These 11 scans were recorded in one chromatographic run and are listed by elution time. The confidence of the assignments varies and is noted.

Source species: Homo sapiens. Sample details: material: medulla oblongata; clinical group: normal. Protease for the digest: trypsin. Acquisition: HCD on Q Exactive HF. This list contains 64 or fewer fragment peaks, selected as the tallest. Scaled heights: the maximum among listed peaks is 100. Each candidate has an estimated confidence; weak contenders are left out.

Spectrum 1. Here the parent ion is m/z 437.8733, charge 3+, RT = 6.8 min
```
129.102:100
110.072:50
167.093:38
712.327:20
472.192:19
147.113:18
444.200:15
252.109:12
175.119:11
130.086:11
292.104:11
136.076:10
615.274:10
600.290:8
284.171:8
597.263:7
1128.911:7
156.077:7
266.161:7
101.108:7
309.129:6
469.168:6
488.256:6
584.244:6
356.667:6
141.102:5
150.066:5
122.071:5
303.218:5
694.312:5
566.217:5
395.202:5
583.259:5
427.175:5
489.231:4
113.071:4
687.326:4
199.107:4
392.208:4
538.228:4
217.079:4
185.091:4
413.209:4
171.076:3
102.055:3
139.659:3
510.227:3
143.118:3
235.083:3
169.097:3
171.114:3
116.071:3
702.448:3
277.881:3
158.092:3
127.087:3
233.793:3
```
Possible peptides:
1. [Carbamidomethyl]-HGGYKPSDEHK (65%)
2. H[Carbamidomethyl]GGYKPSDEHK (10%)
3. other (25%)
Positional isomers that this scan does not fully resolve.
Precursor neutral mass: 1310.598 Da
Annotated peaks (best match):
101.108  K immonium
102.055  E immonium
110.072  H immonium
129.102  y1-H2O
130.086  y1-NH3
136.076  Y immonium
147.113  y1
167.093  a1
185.091  internal PS
252.109  b2
266.161  y2-H2O
284.171  y2
309.129  b3
356.667  y6 2+
395.202  y3-H2O
413.209  y3
444.200  a4
469.168  internal SDEH
472.192  b4
510.227  y4-H2O
566.217  internal PSDEH
583.259  b10 2+
597.263  y5-H2O
600.290  b5
615.274  y5
694.312  y6-H2O
712.327  y6

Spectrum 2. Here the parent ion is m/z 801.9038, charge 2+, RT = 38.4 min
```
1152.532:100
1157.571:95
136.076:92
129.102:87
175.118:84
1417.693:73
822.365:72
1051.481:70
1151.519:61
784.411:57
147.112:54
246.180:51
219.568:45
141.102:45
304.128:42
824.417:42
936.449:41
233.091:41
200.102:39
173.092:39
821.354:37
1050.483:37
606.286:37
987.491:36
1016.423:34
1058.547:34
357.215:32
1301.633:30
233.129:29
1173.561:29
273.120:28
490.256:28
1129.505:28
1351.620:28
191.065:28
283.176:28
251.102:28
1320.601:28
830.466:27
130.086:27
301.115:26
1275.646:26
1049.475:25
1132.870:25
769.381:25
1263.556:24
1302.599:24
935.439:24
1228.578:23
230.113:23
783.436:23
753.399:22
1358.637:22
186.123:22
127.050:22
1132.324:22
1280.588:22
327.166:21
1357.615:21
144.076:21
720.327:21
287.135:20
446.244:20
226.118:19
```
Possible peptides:
1. K[Carbamidomethyl]PYPDDENLVEVK (80%)
2. [Carbamidomethyl]-KPYPDDENLVEVK (10%)
Positional isomers that this scan does not fully resolve.
Precursor neutral mass: 1601.793 Da
Annotated peaks (best match):
129.102  y1-H2O
130.086  y1-NH3
136.076  Y immonium
147.112  y1
246.180  y2
283.176  b2
357.215  y3-H2O
446.244  b3
606.286  b10-NH3 2+
720.327  b12-NH3 2+
830.466  y7
1016.423  b8
1129.505  b9
1157.571  y10
1228.578  b10
1302.599  y11-H2O
1357.615  b11
1417.693  y12

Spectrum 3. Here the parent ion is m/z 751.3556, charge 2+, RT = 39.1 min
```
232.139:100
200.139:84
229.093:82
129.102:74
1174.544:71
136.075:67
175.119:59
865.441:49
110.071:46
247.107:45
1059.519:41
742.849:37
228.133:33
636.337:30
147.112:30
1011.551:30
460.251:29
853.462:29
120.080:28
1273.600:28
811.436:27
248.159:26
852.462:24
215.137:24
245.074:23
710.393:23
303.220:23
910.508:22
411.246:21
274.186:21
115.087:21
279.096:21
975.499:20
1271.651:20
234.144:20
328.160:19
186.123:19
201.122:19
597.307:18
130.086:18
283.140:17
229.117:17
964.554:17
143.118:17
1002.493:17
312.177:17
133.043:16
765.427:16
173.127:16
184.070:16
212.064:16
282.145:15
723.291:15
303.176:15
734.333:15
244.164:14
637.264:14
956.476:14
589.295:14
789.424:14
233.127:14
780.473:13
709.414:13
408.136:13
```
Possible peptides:
1. NNVDGHLYELDGR (99%)
Error: +0.6 ppm | Intensity explained: 39% | Cleavages seen: 9 of 12 | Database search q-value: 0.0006 | Source protein: Ubiquitin carboxyl-terminal hydrolase isozyme L1 (UCHL1, P09936) | Precursor neutral mass: 1500.697 Da | Residues whose order the peaks leave open: L7-Y8, L10-D11
Annotated peaks:
110.071  H immonium
136.075  Y immonium
175.119  y1
212.064  b2-NH3
229.093  b2
232.139  y2
328.160  b3
460.251  y4
589.295  y5
637.264  b6
734.333  y6-H2O
742.849  parent-NH3 2+
865.441  y7
1002.493  y8
1059.519  y9
1174.544  y10
1273.600  y11

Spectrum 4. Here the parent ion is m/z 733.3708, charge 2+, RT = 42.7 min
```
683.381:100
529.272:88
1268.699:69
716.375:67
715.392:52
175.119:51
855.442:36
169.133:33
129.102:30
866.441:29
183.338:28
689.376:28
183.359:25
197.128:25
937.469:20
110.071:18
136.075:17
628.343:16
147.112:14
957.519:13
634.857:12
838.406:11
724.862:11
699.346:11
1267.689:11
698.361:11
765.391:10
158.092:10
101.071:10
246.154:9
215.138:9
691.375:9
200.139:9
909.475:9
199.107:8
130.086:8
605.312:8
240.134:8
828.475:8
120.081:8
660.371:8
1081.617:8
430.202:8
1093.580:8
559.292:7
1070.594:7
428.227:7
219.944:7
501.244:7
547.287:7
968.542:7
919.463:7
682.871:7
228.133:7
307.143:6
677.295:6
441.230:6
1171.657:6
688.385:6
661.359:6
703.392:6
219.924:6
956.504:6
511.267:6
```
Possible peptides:
1. GSLDNITHVPGGGNK (99%)
Error: -3.4 ppm | Intensity explained: 27% | Cleavages seen: 7 of 14 | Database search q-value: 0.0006 | Source protein: Microtubule-associated protein tau (MAPT, P10636) | Precursor neutral mass: 1464.727 Da | Residues whose order the peaks leave open: G1-S2, L3-D4, N5-I6, P10-N14
Annotated peaks:
110.071  H immonium
129.102  y1-H2O
130.086  y1-NH3
147.112  y1
240.134  b3-H2O
529.272  y6
547.287  y11 2+
628.343  y7
661.359  y13 2+
724.862  parent-NH3 2+
765.391  y8
838.406  b8
866.441  y9
909.475  a9
919.463  b9-H2O
937.469  b9
1093.580  y11

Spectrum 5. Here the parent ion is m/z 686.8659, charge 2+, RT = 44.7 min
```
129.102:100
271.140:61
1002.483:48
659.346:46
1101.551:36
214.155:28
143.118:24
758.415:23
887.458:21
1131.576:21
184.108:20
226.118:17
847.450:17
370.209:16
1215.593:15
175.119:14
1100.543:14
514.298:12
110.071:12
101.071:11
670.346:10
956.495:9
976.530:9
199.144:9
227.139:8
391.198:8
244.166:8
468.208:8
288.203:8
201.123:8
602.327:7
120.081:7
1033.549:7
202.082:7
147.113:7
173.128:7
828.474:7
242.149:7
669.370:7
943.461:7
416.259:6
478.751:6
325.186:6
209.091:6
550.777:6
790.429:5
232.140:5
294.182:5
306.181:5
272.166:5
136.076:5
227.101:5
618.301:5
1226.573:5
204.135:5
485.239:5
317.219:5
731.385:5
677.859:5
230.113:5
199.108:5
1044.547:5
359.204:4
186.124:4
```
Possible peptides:
1. [Carbamidomethyl]-ALSSEWKPEIR (70%)
2. other (30%)
Precursor neutral mass: 1371.717 Da
Annotated peaks:
101.071  a1
175.119  y1
214.155  a2
242.149  b2
288.203  y2
514.298  y4
677.859  parent-H2O 2+
828.474  y6
1044.547  y8
1131.576  y9

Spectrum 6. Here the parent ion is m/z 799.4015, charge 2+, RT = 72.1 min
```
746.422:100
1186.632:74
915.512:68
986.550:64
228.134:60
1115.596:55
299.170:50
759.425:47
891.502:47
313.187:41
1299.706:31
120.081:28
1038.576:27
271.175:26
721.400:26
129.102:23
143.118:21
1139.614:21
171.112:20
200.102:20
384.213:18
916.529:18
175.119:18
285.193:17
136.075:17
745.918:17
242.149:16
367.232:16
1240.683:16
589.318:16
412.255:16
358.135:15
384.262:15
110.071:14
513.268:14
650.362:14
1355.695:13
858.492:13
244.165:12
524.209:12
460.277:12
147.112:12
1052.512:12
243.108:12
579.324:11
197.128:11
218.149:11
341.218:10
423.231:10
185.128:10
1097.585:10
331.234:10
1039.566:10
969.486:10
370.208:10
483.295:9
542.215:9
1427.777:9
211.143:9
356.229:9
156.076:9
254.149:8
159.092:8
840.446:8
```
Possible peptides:
1. [Carbamidomethyl]-ANDTTFGLAAGVFTR (70%)
2. other (30%)
Precursor neutral mass: 1596.788 Da
Annotated peaks:
120.081  F immonium
175.119  y1
243.108  b2
358.135  b3
423.231  y3
542.215  b5-H2O
579.324  y5
650.362  y6
721.400  y7
891.502  y9
1038.576  y10
1139.614  y11
1355.695  y13

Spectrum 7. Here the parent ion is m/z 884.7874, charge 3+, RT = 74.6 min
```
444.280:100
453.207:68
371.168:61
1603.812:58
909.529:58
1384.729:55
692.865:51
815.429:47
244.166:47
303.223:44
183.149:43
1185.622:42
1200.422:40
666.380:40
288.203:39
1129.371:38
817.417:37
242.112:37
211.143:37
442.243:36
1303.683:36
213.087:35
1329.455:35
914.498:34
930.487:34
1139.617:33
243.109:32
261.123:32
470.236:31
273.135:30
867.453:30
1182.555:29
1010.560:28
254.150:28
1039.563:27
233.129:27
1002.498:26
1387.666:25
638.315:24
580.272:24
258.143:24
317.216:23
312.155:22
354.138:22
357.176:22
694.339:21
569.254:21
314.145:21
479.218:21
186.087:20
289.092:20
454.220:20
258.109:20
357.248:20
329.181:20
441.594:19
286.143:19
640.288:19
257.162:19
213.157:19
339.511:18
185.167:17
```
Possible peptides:
1. [Carbamidomethyl]-AGGAGVPAFYTPTGYGTLVQEGGSPIK (40%)
2. other (60%)
Precursor neutral mass: 2651.340 Da
Annotated peaks:
186.087  b2
242.112  internal GSP
243.109  b3
254.150  internal GVP
314.145  b4
357.176  internal VQE
357.248  y3
371.168  b5
442.243  a6
444.280  y4
470.236  b6
580.272  internal PAFYT
638.315  b8
815.429  y8
914.498  y9
1010.560  y10-NH3
1603.812  y16

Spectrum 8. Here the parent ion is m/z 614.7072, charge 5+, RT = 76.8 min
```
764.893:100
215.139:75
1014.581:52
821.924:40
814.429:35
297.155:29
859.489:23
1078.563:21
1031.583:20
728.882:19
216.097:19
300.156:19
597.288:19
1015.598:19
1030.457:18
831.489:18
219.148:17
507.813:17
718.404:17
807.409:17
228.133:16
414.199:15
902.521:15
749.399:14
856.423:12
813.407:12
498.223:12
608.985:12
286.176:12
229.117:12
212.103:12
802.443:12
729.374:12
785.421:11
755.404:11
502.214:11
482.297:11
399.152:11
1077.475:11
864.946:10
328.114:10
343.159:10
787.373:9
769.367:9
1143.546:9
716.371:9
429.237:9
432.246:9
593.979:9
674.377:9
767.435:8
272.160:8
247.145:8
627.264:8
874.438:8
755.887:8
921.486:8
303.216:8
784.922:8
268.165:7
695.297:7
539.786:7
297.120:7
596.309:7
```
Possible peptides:
1. [Carbamidomethyl]-VADALTNAVAHVDDM[Oxidation]PNALSALSDLHAHK (35%)
2. other (65%)
Precursor neutral mass: 3068.500 Da
Annotated peaks:
228.133  b2
343.159  b3
414.199  b4
539.786  y10 2+
728.882  y14-NH3 2+
807.409  y7
813.407  b8
1078.563  y10

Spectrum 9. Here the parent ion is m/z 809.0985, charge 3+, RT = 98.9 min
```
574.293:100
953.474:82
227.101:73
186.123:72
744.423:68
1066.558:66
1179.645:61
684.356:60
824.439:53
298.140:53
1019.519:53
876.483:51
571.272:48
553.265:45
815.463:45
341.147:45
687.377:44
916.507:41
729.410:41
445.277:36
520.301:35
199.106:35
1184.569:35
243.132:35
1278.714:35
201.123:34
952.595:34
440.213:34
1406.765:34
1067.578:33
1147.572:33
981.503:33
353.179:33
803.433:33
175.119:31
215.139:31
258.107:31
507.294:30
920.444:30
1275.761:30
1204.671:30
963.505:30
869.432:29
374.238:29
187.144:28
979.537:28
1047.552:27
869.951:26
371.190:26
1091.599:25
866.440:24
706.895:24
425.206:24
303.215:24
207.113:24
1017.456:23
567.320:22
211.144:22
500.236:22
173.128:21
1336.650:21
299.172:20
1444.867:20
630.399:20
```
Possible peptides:
1. [Carbamidomethyl]-KFDVNTSAVQVLIEHIGNLDR (55%)
2. K[Carbamidomethyl]FDVNTSAVQVLIEHIGNLDR (20%)
3. other (25%)
Positional isomers that this scan does not fully resolve.
Precursor neutral mass: 2424.274 Da
Annotated peaks (best match):
175.119  y1
186.123  b1
299.172  internal AVQ
425.206  b7 2+
574.293  y5
687.377  y6
744.423  y13-H2O 2+
824.439  y7
869.951  b15 2+
920.444  b8
953.474  y8
1019.519  b9
1066.558  y9
1147.572  b10
1179.645  y10
1278.714  y11
1406.765  y12

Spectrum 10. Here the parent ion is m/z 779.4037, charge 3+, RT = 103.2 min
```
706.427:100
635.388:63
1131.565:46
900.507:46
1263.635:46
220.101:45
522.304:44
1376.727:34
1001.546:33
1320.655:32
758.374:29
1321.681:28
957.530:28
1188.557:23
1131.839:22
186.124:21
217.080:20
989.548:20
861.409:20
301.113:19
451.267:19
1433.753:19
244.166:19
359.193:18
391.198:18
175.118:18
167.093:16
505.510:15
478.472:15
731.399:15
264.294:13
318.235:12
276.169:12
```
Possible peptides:
1. [Carbamidomethyl]-KFDLGQDVIDFTGHALALYR (60%)
2. KFDLGQDVIDFTGH[Carbamidomethyl]ALALYR (10%)
3. other (30%)
Positional isomers that this scan does not fully resolve.
Precursor neutral mass: 2335.189 Da
Annotated peaks (best match):
175.118  y1
186.124  b1
301.113  internal GQD
451.267  y3
522.304  y4
635.388  y5
706.427  y6
861.409  b7
900.507  y8
1001.546  y9
1263.635  y11
1376.727  y12

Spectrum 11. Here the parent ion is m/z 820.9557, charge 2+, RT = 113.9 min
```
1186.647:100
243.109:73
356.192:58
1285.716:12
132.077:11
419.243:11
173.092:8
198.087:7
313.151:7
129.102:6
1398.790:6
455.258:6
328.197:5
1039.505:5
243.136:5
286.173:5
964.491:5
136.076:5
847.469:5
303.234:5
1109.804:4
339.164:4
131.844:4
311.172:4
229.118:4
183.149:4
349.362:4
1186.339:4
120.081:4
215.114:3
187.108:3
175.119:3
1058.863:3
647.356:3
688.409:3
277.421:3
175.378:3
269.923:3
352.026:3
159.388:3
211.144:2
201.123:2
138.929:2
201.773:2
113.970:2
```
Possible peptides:
1. [Carbamidomethyl]-GQLVPLETVLDMLR (75%)
2. other (25%)
Precursor neutral mass: 1639.897 Da
Annotated peaks:
175.119  y1
183.149  internal PL-CO
201.123  internal TV
211.144  internal PL
215.114  a2
229.118  internal LD
243.109  b2
328.197  a3
339.164  b3-NH3
356.192  b3
419.243  y3
455.258  b4
647.356  y5
847.469  y7
1186.647  y10
1285.716  y11
1398.790  y12